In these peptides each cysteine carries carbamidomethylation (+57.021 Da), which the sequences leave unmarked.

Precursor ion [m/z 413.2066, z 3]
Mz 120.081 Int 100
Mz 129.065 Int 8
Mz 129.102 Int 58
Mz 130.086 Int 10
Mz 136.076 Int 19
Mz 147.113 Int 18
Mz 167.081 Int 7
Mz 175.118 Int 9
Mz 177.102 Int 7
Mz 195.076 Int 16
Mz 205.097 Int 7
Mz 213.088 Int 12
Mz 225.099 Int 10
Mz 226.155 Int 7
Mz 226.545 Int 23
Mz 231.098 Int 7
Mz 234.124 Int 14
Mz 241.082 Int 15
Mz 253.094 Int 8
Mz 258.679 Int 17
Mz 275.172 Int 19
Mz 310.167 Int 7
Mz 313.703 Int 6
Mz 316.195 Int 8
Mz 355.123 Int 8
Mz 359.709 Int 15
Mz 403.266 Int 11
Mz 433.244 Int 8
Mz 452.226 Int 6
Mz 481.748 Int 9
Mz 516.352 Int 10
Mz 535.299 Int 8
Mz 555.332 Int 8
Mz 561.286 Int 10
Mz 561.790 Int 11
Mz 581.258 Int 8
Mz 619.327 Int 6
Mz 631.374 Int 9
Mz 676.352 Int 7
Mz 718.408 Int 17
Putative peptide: EENFSDIKGAK - 99%
Modified residues: none | Elemental formula: C53H84N14O20 | Precursor error: -0.5 ppm | Explained intensity: 62% | Bond coverage: 7 of 10 | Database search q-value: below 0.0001 | Organism: Fervidobacterium pennivorans | Neutral mass: 1236.598 Da | Order not shown by the fragments: E1-N3, G9-A10
Interpreted peaks:
120.081  imm. F
129.065  internal GA
129.102  y1-18
130.086  y1-17
147.113  y1
231.098  a2
241.082  b2-18
258.679  y5(2+)
275.172  y3
316.195  y6(2+)
355.123  b3-18
359.709  y7(2+)
403.266  y4
433.244  y8(2+)
481.748  y9-17(2+)
516.352  y5
631.374  y6
718.408  y7

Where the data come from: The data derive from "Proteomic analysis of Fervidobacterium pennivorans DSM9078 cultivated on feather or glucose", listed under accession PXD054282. The sample under study is from Fervidobacterium pennivorans DSM 9078. Recorded for this sample: strain: DSM 9078; genome: CP003260. Enzymatic digestion was performed using trypsin. For these measurements the instrument was Orbitrap Exploris 480.